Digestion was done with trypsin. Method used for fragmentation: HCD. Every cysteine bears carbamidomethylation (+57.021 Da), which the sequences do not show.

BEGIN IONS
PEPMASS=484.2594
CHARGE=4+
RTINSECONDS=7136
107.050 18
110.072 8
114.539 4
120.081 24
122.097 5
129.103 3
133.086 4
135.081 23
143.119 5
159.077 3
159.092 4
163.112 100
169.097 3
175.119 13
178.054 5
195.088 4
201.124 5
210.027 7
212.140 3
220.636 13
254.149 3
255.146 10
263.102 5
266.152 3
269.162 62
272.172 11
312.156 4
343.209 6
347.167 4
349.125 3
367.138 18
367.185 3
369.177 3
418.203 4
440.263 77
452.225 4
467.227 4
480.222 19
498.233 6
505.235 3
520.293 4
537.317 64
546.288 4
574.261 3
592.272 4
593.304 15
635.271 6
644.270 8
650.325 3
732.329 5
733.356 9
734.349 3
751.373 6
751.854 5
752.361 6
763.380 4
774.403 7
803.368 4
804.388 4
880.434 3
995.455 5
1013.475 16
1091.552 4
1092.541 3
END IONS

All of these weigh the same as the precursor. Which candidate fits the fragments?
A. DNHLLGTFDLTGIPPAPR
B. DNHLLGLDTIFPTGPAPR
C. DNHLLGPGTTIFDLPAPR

A. Per candidate, the matched b and y ions number 13 for A, 9 for B and 10 for C.

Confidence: 0.99
Identified fragments: 110.072 imm H | 120.081 imm F | 159.077 internal-GT | 169.097 internal-PA | 175.119 y1 | 220.636 y4^2 | 255.146 y2-NH3 | 263.102 internal-FD | 266.152 internal-PPA | 269.162 y5^2 | 272.172 y2 | 343.209 y3 | 349.125 b3-H2O | 367.138 b3 | 367.185 b7-H2O^2 | 440.263 y4 | 452.225 a4 | 480.222 b4 | 498.233 b9-H2O^2 | 520.293 y5-NH3 | 537.317 y5 | 593.304 b5 | 650.325 b6 | 733.356 b7-H2O | 734.349 b7-NH3 | 751.373 b7 | 880.434 b8-H2O | 995.455 b9-H2O | 1013.475 b9